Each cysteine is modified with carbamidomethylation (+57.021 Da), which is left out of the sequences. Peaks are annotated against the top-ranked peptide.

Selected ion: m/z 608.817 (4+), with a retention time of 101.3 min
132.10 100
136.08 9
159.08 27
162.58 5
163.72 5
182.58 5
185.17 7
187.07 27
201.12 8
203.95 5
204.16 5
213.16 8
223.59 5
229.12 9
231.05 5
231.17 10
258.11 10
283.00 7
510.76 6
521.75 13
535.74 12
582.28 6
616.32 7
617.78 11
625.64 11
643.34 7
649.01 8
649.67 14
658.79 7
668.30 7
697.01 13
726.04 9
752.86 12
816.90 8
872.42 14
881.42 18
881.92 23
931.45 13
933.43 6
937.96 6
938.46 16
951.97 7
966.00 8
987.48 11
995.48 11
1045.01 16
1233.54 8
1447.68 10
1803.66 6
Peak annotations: y1 132.10; y2 231.17; b2 187.07; b3 258.11; b10++ 535.74; b11 1233.54; b13 1447.68; b14++ 752.86; b15++ 816.90; b16++ 881.42; b17++ 937.96; b17+++ 625.64; b19++ 1045.01; b19+++ 697.01; y2-H2O 213.16; b12-H2O++ 658.79; b16-H2O++ 872.42; a2 159.08; int DL-CO 201.12; int DL 229.12; Imm-Y 136.08; b16++ isotope 881.92
Suggested sequence: DAANNYARGHYTIGKEIVDLVL (secure, 99%)
Elemental formula: C108H170N30O34; Bonds covered: 12 of 21; Observed mass: 2431.239 Da

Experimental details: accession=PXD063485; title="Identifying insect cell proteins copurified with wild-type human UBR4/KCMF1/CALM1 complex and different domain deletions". organism=Trichoplusia ni. Conditions of this sample: strain: High Five cells; material: purified recombinant human UBR4/KCMF1/CALM1 complex with copurified insect proteins; extract: HisTrap affinity and size-exclusion purification. The digestion used Asp-N. The spectra come from Orbitrap Exploris 480, and fragmentation was by HCD.